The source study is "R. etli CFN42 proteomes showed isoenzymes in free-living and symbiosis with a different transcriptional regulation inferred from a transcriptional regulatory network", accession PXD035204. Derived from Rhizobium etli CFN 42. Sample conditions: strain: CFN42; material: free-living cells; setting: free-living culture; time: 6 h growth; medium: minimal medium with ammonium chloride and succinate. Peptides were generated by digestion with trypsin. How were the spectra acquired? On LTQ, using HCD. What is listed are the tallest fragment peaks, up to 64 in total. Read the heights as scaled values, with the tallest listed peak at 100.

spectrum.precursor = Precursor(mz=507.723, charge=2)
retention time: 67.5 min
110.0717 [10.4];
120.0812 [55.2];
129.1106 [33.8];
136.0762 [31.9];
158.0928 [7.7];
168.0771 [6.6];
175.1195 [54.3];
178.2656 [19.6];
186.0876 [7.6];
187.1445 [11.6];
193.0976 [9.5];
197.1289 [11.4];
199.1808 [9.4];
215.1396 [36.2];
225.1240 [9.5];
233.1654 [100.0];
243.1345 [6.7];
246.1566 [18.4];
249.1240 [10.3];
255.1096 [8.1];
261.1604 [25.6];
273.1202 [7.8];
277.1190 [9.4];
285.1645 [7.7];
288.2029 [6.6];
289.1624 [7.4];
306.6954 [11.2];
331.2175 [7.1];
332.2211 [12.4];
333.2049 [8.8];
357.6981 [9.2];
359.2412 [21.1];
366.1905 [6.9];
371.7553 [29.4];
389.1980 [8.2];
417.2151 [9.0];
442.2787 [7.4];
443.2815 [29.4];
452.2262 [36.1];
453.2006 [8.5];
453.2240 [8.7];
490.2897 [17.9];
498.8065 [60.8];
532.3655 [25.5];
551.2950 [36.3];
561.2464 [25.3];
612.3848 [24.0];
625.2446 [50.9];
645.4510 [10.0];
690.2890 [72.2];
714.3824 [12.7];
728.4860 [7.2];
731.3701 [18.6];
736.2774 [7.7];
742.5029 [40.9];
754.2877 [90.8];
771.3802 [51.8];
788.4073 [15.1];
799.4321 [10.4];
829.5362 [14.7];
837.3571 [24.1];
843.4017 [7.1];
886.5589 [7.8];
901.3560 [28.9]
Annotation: {"y(1) +R": 175.1195, "y(3) +M[Oxidation]M": 453.2006, "y(5) +GD": 625.2446, "y(6) +E": 754.2877, "y(7) +F": 901.3560, "b(2) +LF": 261.1604, "y(1)-NH3": 158.0928, "y(3)-CH4SO": 389.1980, "y(5)-CH4SO": 561.2464, "y(6)-CH4SO": 690.2890, "y(6)-H2O": 736.2774, "y(7)-CH4SO": 837.3571, "a(2)": 233.1654, "imm F": 120.0812}
Interpretation: LFEGDM[Oxidation]MR, 0.50; alternatively LFEGDMM[Oxidation]R, 0.45
The site of the modification is ambiguous.